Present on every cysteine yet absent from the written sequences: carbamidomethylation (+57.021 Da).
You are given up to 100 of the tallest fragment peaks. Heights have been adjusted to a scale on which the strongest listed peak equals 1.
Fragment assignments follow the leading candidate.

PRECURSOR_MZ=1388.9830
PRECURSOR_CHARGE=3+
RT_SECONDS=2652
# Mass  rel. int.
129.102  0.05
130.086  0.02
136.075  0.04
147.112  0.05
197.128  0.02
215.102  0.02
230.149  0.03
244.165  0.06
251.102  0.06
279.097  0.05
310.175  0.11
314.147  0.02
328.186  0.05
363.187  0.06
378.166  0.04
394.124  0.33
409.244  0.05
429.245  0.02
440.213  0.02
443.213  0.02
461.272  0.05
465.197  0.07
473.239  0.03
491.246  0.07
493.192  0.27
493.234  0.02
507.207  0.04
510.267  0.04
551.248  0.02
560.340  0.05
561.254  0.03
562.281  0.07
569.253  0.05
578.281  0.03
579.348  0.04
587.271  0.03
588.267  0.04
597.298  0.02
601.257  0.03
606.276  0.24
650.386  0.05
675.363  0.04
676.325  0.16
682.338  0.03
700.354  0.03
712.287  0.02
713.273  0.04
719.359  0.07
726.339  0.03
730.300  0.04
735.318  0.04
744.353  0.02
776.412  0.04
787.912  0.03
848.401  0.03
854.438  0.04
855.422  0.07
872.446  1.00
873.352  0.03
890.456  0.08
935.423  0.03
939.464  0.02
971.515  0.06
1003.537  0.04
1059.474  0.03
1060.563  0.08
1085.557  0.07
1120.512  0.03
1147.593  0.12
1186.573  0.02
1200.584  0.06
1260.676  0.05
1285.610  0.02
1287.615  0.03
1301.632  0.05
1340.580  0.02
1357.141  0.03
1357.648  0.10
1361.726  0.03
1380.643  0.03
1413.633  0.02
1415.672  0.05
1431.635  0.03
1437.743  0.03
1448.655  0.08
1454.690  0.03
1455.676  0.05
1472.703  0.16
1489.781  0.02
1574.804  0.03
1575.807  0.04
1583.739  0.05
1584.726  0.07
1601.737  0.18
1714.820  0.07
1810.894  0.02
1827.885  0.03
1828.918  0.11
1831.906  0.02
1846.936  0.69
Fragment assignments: 147.11 (y1 +K), 310.18 (y2 +Y), 409.24 (y3 +V), 579.35 (y5 +GI), 650.39 (y6 +A), 1437.74 (y13), 1574.80 (y14 +H), 787.91 (y14 2+), 230.15 (b2 +TK), 587.27 (b6), 935.42 (b9 +GQY), 1340.58 (b13), 129.10 (y1-H2O), 130.09 (y1-NH3), 378.17 (b8-NH3 2+), 569.25 (b11-H2O 2+), 136.08 (Imm-Y), 1575.81 (y14 iso1)
Sequence: TKNDGAGQYGYNAYSNGDQPVYNIHNSMVQLN(deam)AGIVYK
Match confidence: 40%
Other possibilities: TKNDGAGQYGYNAYSNGDQPVYNIHN(deam)SMVQLNAGIVYK (confidence 30%); TKNDGAGQYGYNAYSNGDQPVYNIHNSMVQ(deam)LNAGIVYK (confidence 15%)
Localization is not certain.
Measured neutral mass: 4163.927 Da

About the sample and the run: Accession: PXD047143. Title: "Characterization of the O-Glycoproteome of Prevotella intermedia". The analysed material came from Prevotella intermedia ATCC 25611 = DSM 20706. Sample details: strain: ATCC 25611. Digestion was done with trypsin. The instrument in this experiment was Orbitrap Fusion Lumos.